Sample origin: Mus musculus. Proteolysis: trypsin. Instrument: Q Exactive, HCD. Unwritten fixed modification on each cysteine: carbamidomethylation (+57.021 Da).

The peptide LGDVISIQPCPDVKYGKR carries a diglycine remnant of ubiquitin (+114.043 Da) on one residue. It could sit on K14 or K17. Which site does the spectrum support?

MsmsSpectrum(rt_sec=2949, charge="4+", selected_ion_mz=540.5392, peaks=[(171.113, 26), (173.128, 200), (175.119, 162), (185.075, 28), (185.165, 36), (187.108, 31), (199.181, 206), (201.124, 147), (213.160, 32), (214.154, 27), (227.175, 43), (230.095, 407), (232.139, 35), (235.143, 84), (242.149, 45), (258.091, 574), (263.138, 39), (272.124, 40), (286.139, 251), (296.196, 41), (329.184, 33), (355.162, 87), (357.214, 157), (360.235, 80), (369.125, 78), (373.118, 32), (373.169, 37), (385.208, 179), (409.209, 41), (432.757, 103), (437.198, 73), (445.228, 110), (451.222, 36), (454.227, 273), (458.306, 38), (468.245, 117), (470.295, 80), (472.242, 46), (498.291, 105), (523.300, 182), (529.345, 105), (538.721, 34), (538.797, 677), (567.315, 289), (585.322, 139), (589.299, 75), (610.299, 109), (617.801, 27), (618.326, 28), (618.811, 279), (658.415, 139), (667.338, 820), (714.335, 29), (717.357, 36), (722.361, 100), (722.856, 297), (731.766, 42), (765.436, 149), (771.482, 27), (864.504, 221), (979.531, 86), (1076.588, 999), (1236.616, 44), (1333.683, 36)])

The site is K14, that is, LGDVISIQPCPDVK[GG]YGKR. Agreement with y3 at 360.235 and y4 at 523.300 is found for K14 but not for K17.

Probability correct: 0.99
Ions assigned: {"175.119": "y1", "360.235": "y3", "523.300": "y4", "765.436": "y5", "864.504": "y6", "432.757": "y6^2", "979.531": "y7", "1076.588": "y8", "538.797": "y8^2", "1236.616": "y9", "618.811": "y9^2", "667.338": "y10^2", "445.228": "y10^3", "171.113": "b2", "286.139": "b3", "385.208": "b4", "498.291": "b5", "585.322": "b6", "610.299": "y9-17^2", "722.361": "y11-18^2", "722.856": "y11-17^2", "567.315": "b6-18", "357.214": "a4", "470.295": "a5", "173.128": "IS-28 internal", "185.165": "VI-28 internal", "201.124": "IS internal", "213.160": "VI internal", "214.154": "IQ-28 internal", "230.095": "PC-28 internal", "242.149": "IQ internal", "258.091": "PC internal", "272.124": "GDV internal", "329.184": "SIQ internal", "373.118": "CPD internal", "717.357": "PDVK[GG]Y internal"}